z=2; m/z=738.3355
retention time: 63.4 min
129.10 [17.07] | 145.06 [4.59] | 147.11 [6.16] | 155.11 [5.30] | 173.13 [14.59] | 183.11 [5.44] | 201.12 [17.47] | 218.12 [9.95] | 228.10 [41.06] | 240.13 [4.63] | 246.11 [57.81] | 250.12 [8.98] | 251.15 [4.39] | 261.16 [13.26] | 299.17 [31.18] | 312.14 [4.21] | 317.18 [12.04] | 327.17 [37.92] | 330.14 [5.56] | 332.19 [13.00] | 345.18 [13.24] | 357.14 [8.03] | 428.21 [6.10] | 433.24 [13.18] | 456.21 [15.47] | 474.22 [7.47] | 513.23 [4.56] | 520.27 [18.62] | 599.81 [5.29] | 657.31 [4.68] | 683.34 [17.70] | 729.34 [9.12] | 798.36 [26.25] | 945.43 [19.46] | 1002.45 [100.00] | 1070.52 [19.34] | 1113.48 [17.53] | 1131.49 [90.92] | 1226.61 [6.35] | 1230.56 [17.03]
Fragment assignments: y1-H2O 129.10, y1 147.11, b3-H2O 228.10, b3 246.11, y2 261.16, a4 317.18, b4-H2O 327.17, y3 332.19, b4 345.18, y4 433.24, b5-H2O 456.21, b5 474.22, b6-H2O 513.23, y5 520.27, y12-H2O²⁺ 657.31, y6 683.34, parent-H2O²⁺ 729.34, y7 798.36, y8 945.43, y9 1002.45, y10-H2O 1113.48, y10 1131.49, y11 1230.56
Leading candidate: SGTVEGFDYSTANK (secure, 99%)
Mods: none; Chemical formula: C63H94N16O25; Monoisotopic mass: 1474.6576 Da; Error: -0.8 ppm; Bond coverage: 11 of 13; Neutral mass: 1474.656 Da

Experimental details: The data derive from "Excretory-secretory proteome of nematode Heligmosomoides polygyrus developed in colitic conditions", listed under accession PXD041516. Derived from Heligmosomoides polygyrus bakeri. Sample details: material: excretory-secretory products; time: L4 stage (6 days post infection). Protease used: trypsin. The instrument in this experiment was LTQ Orbitrap Elite.